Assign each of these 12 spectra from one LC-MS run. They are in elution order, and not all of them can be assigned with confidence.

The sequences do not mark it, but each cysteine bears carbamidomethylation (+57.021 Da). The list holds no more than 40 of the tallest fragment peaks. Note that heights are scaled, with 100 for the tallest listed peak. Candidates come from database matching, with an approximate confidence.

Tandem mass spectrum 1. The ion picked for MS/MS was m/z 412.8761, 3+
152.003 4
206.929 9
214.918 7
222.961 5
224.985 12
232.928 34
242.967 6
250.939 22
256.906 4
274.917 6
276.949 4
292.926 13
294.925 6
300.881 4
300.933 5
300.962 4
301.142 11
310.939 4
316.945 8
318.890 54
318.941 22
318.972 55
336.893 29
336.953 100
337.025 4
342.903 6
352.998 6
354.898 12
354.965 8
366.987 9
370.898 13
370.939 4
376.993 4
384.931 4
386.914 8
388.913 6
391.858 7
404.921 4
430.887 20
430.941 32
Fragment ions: no ion series assigned
Likeliest peptide: unknown
Observed mass: 1235.606 Da

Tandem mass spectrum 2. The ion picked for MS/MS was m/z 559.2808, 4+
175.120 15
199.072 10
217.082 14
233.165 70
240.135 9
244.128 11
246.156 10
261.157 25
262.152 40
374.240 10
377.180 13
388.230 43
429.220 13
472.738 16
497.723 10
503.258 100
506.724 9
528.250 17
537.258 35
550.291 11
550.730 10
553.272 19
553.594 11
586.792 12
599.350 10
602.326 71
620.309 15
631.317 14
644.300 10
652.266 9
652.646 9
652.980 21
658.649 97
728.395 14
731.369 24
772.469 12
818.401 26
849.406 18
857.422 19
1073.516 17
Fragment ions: no ion series assigned
Likeliest peptide: none found
Observed mass: 2233.094 Da

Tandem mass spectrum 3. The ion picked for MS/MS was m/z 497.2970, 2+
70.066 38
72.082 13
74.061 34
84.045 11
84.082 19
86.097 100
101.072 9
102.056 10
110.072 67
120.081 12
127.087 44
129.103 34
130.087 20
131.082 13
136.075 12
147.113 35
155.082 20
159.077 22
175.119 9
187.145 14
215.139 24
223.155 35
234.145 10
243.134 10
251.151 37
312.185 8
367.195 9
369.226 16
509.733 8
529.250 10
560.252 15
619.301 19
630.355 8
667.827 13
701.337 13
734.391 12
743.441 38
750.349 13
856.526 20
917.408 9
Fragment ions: Q-17 immonium at 84.05; K-17 immonium at 84.08; L/I immonium at 86.10; Q immonium at 101.07; H immonium at 110.07; y1-18 at 129.10; y1-17 at 130.09; y1 at 147.11; a2 at 223.16; b2 at 251.15; y5 at 630.36; b6 at 734.39; y6 at 743.44; y7 at 856.53
Likeliest peptide: HLIQNQIK
Match confidence: 99%
Not ruled out: none
Intensity explained: 52% | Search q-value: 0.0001 | Observed mass: 992.579 Da | Order taken from the database: Q4-Q6

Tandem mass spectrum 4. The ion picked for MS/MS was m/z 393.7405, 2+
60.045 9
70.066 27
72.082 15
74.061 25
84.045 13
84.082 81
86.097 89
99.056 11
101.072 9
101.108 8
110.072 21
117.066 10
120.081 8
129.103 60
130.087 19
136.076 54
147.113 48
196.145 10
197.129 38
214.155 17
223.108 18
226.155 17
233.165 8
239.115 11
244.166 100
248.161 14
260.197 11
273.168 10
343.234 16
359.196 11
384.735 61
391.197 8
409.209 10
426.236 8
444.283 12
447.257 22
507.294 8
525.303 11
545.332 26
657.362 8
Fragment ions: P immonium at 70.07; V immonium at 72.08; T immonium at 74.06; Q-17 immonium at 84.05; K-17 immonium at 84.08; L/I immonium at 86.10; a1 at 101.07; K immonium at 101.11; y1-18 at 129.10; y1-17 at 130.09; y1 at 147.11; internal VP at 197.13; a2 at 214.16; y2-18 at 226.16; y2 at 244.17; y5^2 at 273.17; y3 at 343.23; p-18^2 at 384.74; b4-18 at 426.24; y4 at 444.28; b5-18 at 525.30; y5 at 545.33
Likeliest peptide: QITTVPK
Match confidence: 99%
Not ruled out: none
Intensity explained: 74% | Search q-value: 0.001 | Observed mass: 785.466 Da | Order taken from the database: Q1-I2

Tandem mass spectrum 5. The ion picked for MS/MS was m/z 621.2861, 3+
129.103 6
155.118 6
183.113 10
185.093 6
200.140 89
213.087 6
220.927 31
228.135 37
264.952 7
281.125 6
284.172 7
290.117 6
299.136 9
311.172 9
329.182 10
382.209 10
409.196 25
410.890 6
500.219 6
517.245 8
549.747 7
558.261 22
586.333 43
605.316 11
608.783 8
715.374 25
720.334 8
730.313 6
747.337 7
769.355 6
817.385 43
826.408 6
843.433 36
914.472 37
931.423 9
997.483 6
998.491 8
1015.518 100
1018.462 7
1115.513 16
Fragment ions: y1-18 at 129.10; internal PSN-18 at 281.13; y2 at 284.17; b3 at 290.12; internal PSN at 299.14; y7^2 at 409.20; b5-17 at 500.22; b5 at 517.25; y10-17^2 at 549.75; y10^2 at 558.26; y11^2 at 608.78; y6 at 720.33; b7-17 at 730.31; b7 at 747.34; y7 at 817.39; b9 at 931.42; y9 at 1018.46; y10 at 1115.51
Likeliest peptide: AAM(ox)NLETPSNPDSAYHK
Match confidence: 99%
Not ruled out: none
Intensity explained: 29% | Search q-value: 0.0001 | Observed mass: 1860.836 Da | Order taken from the database: A1-M3, N4-L5, D12-Y15, H16-K17

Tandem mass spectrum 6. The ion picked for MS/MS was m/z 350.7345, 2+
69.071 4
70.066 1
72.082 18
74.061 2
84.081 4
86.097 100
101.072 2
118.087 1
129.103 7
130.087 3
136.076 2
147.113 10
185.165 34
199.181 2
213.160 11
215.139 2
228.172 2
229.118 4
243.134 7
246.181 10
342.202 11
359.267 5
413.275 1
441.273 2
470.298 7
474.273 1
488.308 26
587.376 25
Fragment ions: no ion series assigned
Likeliest peptide: unidentified
Observed mass: 699.454 Da

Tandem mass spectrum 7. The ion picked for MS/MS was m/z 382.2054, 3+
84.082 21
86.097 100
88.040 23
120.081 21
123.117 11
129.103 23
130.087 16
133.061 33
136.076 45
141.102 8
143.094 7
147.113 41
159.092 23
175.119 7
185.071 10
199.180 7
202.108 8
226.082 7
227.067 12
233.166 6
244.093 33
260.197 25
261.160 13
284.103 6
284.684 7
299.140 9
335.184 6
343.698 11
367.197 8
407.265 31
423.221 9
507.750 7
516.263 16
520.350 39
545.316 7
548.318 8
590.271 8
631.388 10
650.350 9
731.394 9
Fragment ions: K-17 immonium at 84.08; L/I immonium at 86.10; y1-18 at 129.10; y1-17 at 130.09; y1 at 147.11; W immonium at 159.09; y6^2 at 423.22; y7-17^2 at 507.75; y7^2 at 516.26; y4 at 545.32; y5 at 731.39
Likeliest peptide: IWNWQNRK
Match confidence: 99%
Not ruled out: none
Intensity explained: 39% | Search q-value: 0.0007 | Observed mass: 1143.594 Da | Order taken from the database: Q5-R7

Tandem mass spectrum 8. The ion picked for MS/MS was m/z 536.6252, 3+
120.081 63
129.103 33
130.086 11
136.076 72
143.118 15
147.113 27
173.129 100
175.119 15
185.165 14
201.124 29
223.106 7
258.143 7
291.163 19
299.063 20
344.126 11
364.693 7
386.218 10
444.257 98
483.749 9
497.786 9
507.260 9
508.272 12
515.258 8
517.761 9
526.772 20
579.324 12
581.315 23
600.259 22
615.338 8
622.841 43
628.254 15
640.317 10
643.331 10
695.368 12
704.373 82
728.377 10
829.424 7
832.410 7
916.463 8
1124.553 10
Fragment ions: y1-18 at 129.10; y1-17 at 130.09; Y immonium at 136.08; y1 at 147.11; a2 at 173.13; b2 at 201.12; y10^2 at 579.32; y11^2 at 622.84; y12-18^2 at 695.37; y12^2 at 704.37
Likeliest peptide: SLYSYIGRPSSLHK
Match confidence: 90%
Not ruled out: none
Intensity explained: 46% | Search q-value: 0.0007 | Observed mass: 1606.854 Da | Order taken from the database: S1-L2, Y5-H13

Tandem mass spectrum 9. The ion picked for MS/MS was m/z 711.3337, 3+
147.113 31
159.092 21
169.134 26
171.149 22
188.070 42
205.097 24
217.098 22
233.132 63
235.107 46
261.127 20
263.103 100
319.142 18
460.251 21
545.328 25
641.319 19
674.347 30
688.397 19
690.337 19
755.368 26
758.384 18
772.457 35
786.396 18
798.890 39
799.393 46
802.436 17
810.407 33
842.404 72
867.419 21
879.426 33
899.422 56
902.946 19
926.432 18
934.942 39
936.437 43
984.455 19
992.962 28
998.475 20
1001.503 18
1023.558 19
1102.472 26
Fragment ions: a2 at 235.11; b2 at 263.10; y11^2 at 641.32; y6 at 674.35; y13^2 at 755.37; y14^2 at 798.89; y14^2 13C at 799.39; y7 at 802.44; y15-64^2 at 810.41; y15^2 at 842.40; y16^2 at 899.42; y17-64^2 at 902.95; y17-17^2 at 926.43; y17^2 at 934.94
Likeliest peptide: FDANSSDINM(ox)AFKEEGALR isolated at M+1
Match confidence: 90%
Not ruled out: none
Intensity explained: 45% | Observed mass: 2130.979 Da (M+1 peak) | Order taken from the database: F1-D2, D7-I8, N9-F12, E14-R19

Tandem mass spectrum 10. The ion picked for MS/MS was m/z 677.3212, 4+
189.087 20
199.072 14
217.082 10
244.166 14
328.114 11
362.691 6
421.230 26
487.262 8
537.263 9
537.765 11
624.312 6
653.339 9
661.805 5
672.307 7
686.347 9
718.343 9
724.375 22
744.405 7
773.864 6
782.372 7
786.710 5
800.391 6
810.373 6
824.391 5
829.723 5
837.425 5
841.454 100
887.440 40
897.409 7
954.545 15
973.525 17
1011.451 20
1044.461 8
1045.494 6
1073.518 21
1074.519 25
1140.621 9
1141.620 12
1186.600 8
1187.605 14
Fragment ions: y10^2 at 661.81; b6 at 686.35; y11^2 at 718.34; y12-17^2 at 773.86; y12^2 at 782.37; b7 at 800.39; b9 at 1044.46
Likeliest peptide: VRDSLDNEDVQLNLAHCYLEM(ox)R
Match confidence: 90%
Not ruled out: none
Intensity explained: 9% | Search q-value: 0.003 | Observed mass: 2705.256 Da | Order taken from the database: V1-D6, E8-D9, N13-R22

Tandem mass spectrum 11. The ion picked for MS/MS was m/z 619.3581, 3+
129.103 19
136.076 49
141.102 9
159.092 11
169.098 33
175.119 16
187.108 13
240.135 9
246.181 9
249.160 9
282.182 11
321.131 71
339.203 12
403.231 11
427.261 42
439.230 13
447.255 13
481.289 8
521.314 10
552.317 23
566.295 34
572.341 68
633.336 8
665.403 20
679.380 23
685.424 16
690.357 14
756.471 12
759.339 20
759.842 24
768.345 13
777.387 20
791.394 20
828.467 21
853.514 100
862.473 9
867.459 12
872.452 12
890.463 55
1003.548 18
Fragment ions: y1-18 at 129.10; internal PAA at 240.14; internal IPA at 282.18; internal PAAV at 339.20; y9^2 at 427.26; y6 at 572.34; y7 at 685.42; b7 at 791.39; y9 at 853.51; a8 at 862.47; b8-18 at 872.45; b8 at 890.46; b9 at 1003.55
Likeliest peptide: LKTEDGFVIPALPAAVSK
Match confidence: 90%
Not ruled out: none
Intensity explained: 43% | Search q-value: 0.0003 | Observed mass: 1855.052 Da | Order taken from the database: L1-F7, P10-A11, P13-K18

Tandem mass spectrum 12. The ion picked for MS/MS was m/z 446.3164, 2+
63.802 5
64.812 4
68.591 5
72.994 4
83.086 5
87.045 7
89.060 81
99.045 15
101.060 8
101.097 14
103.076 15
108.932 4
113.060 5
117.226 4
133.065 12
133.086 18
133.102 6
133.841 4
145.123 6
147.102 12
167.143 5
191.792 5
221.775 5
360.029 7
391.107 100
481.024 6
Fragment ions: no ion series assigned
Likeliest peptide: unidentified
Observed mass: 890.618 Da

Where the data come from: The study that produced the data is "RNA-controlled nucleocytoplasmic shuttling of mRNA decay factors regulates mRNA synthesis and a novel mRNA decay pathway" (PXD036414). Source organism: Saccharomyces cerevisiae. The study asks how nucleocytoplasmic shuttling of the yeast mRNA decay factor Xrn1, imported by the karyopherin Kap120 through two nuclear localization sequences, controls mRNA synthesis and decay. Proteomics runs profile the interactome of FLAG-tagged Xrn1 purified from yeast. Sample conditions: treatment: anti-FLAG pull-down (bait Xrn1-FLAG); extract: SDS-PAGE in-gel tryptic digest. Peptides were produced with trypsin as the protease. MS/MS on Q Exactive, fragmentation by HCD.